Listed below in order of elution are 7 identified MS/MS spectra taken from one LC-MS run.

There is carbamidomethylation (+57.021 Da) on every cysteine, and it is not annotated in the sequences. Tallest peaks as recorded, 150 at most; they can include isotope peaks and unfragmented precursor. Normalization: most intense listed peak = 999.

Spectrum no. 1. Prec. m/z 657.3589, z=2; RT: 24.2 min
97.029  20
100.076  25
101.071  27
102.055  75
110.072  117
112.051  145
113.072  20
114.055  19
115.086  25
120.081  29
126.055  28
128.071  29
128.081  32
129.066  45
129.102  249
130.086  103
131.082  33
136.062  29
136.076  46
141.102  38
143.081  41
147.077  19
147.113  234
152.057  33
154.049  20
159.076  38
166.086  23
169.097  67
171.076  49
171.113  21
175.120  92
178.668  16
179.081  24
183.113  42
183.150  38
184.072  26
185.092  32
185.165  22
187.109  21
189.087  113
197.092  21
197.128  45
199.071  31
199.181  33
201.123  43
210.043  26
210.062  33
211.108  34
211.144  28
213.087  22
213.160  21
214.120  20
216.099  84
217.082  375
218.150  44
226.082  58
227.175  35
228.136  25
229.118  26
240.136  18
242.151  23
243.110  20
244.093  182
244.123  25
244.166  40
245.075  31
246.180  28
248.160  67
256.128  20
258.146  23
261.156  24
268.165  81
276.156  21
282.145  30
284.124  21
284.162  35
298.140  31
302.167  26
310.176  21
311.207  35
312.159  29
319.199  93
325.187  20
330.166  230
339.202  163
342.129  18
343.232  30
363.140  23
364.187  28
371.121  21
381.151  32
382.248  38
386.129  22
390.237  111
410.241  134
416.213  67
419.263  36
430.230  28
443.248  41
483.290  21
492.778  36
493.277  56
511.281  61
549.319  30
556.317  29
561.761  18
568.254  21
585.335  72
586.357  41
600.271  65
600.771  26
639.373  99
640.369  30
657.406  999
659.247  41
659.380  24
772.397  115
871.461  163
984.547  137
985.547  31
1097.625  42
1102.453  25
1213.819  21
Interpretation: SEILVDTHGSKK
How sure: 0.99
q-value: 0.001; Taxon: Caenorhabditis elegans
Assigned peaks: 147.113: y1, 419.263: y4, 556.317: y5, 772.397: y7, 871.461: y8, 984.547: y9, 492.778: y9++, 1097.625: y10, 549.319: y10++, 217.082: b2, 330.166: b3, 443.248: b4, 129.102: y1-H2O, 130.086: y1-NH3, 199.071: b2-H2O, 312.159: b3-H2O, 189.087: a2, 302.167: a3, 102.055: E immonium, 110.072: H immonium, 985.547: y9 isotope

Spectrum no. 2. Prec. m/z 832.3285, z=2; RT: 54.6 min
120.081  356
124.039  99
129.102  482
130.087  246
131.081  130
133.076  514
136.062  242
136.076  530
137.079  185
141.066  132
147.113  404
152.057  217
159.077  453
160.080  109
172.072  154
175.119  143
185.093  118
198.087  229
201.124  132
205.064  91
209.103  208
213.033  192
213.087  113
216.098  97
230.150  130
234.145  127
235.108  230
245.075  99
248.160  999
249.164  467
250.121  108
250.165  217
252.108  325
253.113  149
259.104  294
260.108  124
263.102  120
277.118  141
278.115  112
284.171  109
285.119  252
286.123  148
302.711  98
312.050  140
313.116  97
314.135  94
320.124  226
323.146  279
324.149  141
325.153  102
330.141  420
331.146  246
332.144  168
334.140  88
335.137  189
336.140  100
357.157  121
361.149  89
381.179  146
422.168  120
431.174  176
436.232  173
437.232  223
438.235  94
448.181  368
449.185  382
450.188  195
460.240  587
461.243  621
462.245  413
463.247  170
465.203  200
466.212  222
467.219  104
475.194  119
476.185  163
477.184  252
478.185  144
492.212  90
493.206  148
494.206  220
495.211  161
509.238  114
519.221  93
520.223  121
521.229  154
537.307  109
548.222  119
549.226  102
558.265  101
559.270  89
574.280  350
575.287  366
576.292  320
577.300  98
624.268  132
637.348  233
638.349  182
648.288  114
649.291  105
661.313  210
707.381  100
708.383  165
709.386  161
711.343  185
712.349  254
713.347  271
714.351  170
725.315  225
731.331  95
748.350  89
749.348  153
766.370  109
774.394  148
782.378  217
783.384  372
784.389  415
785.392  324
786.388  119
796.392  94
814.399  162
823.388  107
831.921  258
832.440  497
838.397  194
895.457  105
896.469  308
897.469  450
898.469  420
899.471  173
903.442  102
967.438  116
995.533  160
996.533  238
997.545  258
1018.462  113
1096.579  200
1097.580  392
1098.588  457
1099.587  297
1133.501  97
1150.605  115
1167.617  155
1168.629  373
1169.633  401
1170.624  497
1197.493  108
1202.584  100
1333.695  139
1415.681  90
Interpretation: FDGM[+15.9949]DDELTDQM[+15.9949]SK
How sure: 0.90
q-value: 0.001; Taxon: Caenorhabditis elegans
Assigned peaks: 147.113: y1, 234.145: y2, 381.179: y3, 509.238: y4, 624.268: y5, 725.315: y6, 838.397: y7, 967.438: y8, 1197.493: y10, 263.102: b2, 320.124: b3, 129.102: y1-H2O, 130.087: y1-NH3, 492.212: y4-NH3, 661.313: y6-CH4SO, 774.394: y7-CH4SO, 903.442: y8-CH4SO, 1018.462: y9-CH4SO, 1133.501: y10-CH4SO, 235.108: a2, 120.081: F immonium

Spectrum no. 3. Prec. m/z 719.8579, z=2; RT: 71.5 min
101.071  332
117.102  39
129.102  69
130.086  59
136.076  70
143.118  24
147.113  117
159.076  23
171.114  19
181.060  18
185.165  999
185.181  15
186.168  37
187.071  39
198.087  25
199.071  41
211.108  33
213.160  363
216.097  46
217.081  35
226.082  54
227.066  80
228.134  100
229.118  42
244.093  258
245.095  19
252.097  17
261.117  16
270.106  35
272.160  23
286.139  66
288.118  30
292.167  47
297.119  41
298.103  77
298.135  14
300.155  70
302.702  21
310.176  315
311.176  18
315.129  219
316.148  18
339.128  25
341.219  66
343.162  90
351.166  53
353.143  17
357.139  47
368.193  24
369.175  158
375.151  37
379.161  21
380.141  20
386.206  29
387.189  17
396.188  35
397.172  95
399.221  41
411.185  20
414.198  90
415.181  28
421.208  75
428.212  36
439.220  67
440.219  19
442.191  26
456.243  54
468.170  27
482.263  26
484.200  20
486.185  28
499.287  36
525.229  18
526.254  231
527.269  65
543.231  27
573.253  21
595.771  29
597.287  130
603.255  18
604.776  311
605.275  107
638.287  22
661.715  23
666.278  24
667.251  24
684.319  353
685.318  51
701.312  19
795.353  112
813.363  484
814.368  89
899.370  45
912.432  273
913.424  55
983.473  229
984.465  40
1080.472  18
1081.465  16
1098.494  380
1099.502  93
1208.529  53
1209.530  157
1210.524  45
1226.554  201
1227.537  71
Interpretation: LVQDAVESASEYK
How sure: 0.99
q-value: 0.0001; Taxon: Caenorhabditis elegans
Assigned peaks: 147.113: y1, 310.176: y2, 439.220: y3, 526.254: y4, 597.287: y5, 684.319: y6, 813.363: y7, 912.432: y8, 983.473: y9, 1098.494: y10, 1226.554: y11, 213.160: b2, 341.219: b3, 456.243: b4, 129.102: y1-H2O, 130.086: y1-NH3, 292.167: y2-H2O, 421.208: y3-H2O, 795.353: y7-H2O, 1209.530: y11-NH3, 604.776: y11-H2O++, 185.165: a2, 143.118: int AV-CO, 159.076: int SA, 171.114: int AV, 187.071: int DA, 199.071: int ES-H2O, 211.108: int VE-H2O, 216.097: int QD-CO, 217.081: int ES, 228.134: int VQ, 229.118: int VE, 244.093: int QD, 270.106: int ESA-H2O, 286.139: int DAV, 288.118: int ESA, 300.155: int AVE, 315.129: int QDA, 316.148: int VES, 343.162: int VQD, 375.151: int ESAS, 387.189: int AVES, 414.198: int VQDA, 415.181: int DAVE, 101.071: Q immonium, 136.076: Y immonium, 186.168: a2 isotope, 245.095: int QD isotope, 311.176: y2 isotope, 605.275: y11-H2O++ isotope, 685.318: y6 isotope, 814.368: y7 isotope, 1099.502: y10 isotope, 1210.524: y11-NH3 isotope

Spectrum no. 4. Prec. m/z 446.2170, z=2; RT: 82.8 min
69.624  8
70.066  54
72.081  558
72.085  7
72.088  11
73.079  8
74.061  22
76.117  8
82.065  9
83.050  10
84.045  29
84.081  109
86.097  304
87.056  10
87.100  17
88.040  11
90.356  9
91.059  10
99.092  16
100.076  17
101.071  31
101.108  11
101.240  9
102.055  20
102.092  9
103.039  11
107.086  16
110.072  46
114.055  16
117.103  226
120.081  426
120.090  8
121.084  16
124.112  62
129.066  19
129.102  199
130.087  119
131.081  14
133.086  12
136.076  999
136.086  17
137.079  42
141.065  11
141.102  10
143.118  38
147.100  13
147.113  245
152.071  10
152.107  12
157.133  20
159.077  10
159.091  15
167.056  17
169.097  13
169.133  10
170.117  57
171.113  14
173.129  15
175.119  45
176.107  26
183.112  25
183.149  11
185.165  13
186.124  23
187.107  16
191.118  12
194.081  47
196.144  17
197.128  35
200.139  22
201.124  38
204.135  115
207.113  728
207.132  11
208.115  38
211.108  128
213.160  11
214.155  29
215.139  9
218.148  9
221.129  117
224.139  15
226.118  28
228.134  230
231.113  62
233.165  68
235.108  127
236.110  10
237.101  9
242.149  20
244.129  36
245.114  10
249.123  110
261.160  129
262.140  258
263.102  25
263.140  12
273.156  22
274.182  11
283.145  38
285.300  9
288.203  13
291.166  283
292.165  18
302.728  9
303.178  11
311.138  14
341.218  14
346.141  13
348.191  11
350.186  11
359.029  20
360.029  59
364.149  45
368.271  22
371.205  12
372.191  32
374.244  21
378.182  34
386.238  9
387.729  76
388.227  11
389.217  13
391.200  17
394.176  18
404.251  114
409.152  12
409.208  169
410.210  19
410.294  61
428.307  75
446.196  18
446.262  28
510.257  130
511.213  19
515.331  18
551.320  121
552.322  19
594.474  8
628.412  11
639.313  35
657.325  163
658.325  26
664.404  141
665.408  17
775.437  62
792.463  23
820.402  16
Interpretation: AYFTFDK
How sure: 0.99
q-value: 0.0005; Taxon: Caenorhabditis elegans
Assigned peaks: 147.113: y1, 262.140: y2, 409.208: y3, 510.257: y4, 657.325: y5, 235.108: b2, 129.102: y1-H2O, 130.087: y1-NH3, 244.129: y2-H2O, 245.114: y2-NH3, 391.200: y3-H2O, 639.313: y5-H2O, 207.113: a2, 221.129: int FT-CO, 231.113: int FT-H2O, 249.123: int FT, 263.102: int FD, 283.145: int YF-CO, 311.138: int YF, 346.141: int TFD-H2O, 364.149: int TFD, 74.061: T immonium, 84.081: K-NH3 immonium, 88.040: D immonium, 101.108: K immonium, 120.081: F immonium, 136.076: Y immonium, 121.084: F immonium isotope, 137.079: Y immonium isotope, 208.115: a2 isotope, 236.110: b2 isotope, 263.140: y2 isotope, 410.210: y3 isotope, 658.325: y5 isotope
Probable co-eluting peptide: VQIFLSGK (2+), giving 204.135: y2, 228.134: b2, 291.166: y3, 341.218: b3, 404.251: y4, 551.320: y5, 664.404: y6, 792.463: y7

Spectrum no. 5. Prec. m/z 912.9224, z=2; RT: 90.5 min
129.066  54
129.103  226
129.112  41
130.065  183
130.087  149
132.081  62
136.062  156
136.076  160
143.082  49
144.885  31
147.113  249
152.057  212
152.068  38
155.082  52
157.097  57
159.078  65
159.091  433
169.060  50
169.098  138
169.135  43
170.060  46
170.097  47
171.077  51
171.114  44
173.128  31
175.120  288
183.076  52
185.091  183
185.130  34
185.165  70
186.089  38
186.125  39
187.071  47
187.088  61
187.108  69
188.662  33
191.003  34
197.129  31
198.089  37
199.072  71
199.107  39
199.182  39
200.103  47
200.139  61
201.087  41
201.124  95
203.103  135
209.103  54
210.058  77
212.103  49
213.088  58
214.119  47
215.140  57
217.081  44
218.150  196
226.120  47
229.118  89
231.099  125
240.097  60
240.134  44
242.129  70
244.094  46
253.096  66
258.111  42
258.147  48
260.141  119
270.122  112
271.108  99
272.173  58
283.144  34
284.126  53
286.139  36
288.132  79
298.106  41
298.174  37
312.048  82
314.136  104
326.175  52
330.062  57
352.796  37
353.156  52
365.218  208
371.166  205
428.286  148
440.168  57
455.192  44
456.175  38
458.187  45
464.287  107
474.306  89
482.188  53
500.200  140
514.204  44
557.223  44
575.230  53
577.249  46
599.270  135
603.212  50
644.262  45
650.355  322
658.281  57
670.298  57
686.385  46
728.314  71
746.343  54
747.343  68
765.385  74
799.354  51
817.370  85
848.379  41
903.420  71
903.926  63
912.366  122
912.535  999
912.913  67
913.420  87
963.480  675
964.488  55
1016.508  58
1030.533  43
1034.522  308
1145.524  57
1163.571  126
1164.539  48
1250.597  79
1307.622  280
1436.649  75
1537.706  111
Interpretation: WTTEGSEAPTDGEVFAK
How sure: 0.99
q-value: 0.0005; Taxon: Caenorhabditis elegans
Assigned peaks: 147.113: y1, 218.150: y2, 365.218: y3, 464.287: y4, 650.355: y6, 765.385: y7, 963.480: y9, 1034.522: y10, 1163.571: y11, 1250.597: y12, 1307.622: y13, 1436.649: y14, 1537.706: y15, 288.132: b2, 129.103: y1-H2O, 130.087: y1-NH3, 200.139: y2-H2O, 201.124: y2-NH3, 1016.508: y10-H2O, 270.122: b2-H2O, 371.166: b3-H2O, 644.262: b6-H2O, 260.141: a2, 159.078: int EG-CO, 169.060: int EG-H2O, 169.098: int AP, 171.114: int PT-CO, 183.076: int EA-H2O, 185.091: int TT-H2O, 187.071: int EG, 199.072: int SE-H2O, 199.107: int PT, 201.087: int EA, 203.103: int TT, 213.088: int TE-H2O, 217.081: int SE, 229.118: int EV, 231.099: int TE, 286.139: int GEV, 314.136: int PTD, 500.200: int PTDGE, 599.270: int PTDGEV, 159.091: W immonium, 964.488: y9 isotope

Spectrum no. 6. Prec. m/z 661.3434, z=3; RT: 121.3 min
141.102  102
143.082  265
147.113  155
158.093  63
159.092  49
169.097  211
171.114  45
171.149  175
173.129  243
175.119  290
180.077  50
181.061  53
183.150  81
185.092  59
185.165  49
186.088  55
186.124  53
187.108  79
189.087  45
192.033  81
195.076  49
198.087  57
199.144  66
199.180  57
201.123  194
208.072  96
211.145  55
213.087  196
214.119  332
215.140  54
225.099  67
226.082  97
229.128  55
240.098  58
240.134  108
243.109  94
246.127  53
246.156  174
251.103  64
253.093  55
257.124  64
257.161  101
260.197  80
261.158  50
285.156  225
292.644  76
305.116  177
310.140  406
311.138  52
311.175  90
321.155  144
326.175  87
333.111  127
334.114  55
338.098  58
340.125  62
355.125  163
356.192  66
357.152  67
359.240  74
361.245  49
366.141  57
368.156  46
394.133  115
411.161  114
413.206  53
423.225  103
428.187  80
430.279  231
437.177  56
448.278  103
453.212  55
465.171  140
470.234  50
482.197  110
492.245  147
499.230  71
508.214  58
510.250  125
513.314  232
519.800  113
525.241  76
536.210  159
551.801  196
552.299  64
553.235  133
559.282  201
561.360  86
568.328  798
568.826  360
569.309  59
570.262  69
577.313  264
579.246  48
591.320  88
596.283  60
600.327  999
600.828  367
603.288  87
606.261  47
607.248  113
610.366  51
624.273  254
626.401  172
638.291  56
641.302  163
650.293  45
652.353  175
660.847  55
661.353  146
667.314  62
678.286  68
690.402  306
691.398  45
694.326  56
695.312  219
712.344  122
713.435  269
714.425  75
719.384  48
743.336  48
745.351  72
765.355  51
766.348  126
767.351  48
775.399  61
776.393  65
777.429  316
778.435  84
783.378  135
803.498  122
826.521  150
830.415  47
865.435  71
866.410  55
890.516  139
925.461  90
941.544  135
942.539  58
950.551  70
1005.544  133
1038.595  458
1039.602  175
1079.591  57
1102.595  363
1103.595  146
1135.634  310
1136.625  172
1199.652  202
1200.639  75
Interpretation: AAAAANNGAAPPDLSLM[+15.9949]ALAR
How sure: 0.99
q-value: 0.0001; Taxon: Caenorhabditis elegans
Assigned peaks: 175.119: y1, 246.156: y2, 359.240: y3, 430.279: y4, 577.313: y5, 690.402: y6, 777.429: y7, 890.516: y8, 1005.544: y9, 1102.595: y10, 551.801: y10++, 1199.652: y11, 600.327: y11++, 143.082: b2, 214.119: b3, 285.156: b4, 356.192: b5, 470.234: b6, 641.302: b8, 712.344: b9, 783.378: b10, 158.093: y1-NH3, 229.128: y2-NH3, 513.314: y5-CH4SO, 626.401: y6-CH4SO, 713.435: y7-CH4SO, 826.521: y8-CH4SO, 941.544: y9-CH4SO, 1038.595: y10-CH4SO, 519.800: y10-CH4SO++, 568.328: y11-CH4SO++, 591.320: y11-H2O++, 453.212: b6-NH3, 624.273: b8-NH3, 694.326: b9-H2O, 695.312: b9-NH3, 766.348: b10-NH3, 186.124: a3, 257.161: a4, 240.134: int AAP, 243.109: int NGA, 257.124: int AAN, 310.140: int PPD, 357.152: int ANNG, 413.206: int PDLS, 423.225: int PPDL, 552.299: y10++ isotope, 568.826: y11-CH4SO++ isotope, 600.828: y11++ isotope, 767.351: b10-NH3 isotope, 778.435: y7 isotope, 1039.602: y10-CH4SO isotope, 1103.595: y10 isotope

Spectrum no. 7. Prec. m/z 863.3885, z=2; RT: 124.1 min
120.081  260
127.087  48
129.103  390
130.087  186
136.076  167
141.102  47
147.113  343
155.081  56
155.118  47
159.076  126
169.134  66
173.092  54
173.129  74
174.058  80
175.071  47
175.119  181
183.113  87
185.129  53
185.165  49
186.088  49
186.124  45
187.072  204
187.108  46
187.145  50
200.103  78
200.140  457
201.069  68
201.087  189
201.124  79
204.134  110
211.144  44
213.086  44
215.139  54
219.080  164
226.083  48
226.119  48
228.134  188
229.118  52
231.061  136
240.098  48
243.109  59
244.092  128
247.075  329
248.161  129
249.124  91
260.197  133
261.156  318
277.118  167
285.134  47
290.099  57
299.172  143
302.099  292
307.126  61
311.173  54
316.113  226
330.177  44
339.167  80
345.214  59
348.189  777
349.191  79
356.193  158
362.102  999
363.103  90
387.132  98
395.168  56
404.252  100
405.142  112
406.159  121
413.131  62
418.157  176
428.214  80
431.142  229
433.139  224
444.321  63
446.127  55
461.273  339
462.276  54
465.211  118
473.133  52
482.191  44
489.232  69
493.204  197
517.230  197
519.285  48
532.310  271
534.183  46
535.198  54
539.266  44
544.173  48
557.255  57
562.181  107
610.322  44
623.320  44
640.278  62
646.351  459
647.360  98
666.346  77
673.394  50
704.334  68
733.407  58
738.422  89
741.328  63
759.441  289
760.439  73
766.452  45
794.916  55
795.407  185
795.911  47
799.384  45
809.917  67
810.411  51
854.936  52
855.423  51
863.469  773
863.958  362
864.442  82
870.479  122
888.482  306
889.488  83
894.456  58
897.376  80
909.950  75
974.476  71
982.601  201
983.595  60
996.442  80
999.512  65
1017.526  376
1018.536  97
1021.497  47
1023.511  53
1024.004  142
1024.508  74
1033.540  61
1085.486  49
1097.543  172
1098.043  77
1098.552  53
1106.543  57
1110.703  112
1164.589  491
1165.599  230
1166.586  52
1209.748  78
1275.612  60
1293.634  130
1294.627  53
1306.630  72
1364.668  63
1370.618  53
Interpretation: MDDAEFEEINALSGGK
How sure: 0.99
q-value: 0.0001; Taxon: Caenorhabditis elegans
Assigned peaks: 147.113: y1, 204.134: y2, 261.156: y3, 348.189: y4, 461.273: y5, 532.310: y6, 646.351: y7, 759.441: y8, 888.482: y9, 1017.526: y10, 1164.589: y11, 1293.634: y12, 1364.668: y13, 247.075: b2, 362.102: b3, 433.139: b4, 562.181: b5, 129.103: y1-H2O, 130.087: y1-NH3, 186.124: y2-H2O, 187.108: y2-NH3, 330.177: y4-H2O, 999.512: y10-H2O, 1275.612: y12-H2O, 544.173: b5-H2O, 219.080: a2, 405.142: a4, 159.076: int DA-CO, 173.092: int AE-CO, 173.129: int LS-CO, 183.113: int LS-H2O, 185.129: int AL, 186.088: int NA, 187.072: int DA, 200.140: int IN-CO, 201.087: int AE, 201.124: int LS, 228.134: int IN, 231.061: int DD, 249.124: int EF-CO, 277.118: int EF, 299.172: int INA, 302.099: int DDA, 316.113: int DAE, 406.159: int EFE, 428.214: int EINA, 431.142: int DDAE, 120.081: F immonium, 349.191: y4 isotope, 363.103: b3 isotope, 462.276: y5 isotope, 647.360: y7 isotope, 760.439: y8 isotope, 889.488: y9 isotope, 1018.536: y10 isotope, 1165.599: y11 isotope, 1294.627: y12 isotope

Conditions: Organisms in this study: Caenorhabditis elegans and Homo sapiens. The study examines how metazoan cells clear proteins made by stop codon readthrough into the 3′UTR, involving the BAG6 chaperone complex and the ribosome collision sensor GCN1. Proteomics covers affinity pull-downs (GFP-Trap interactome and mRNA pull-down of a YFP reporter) from C. elegans and samples from human HEK293 cells. Cleaved with trypsin. MS instrument: Q Exactive HF | fragmentation: HCD.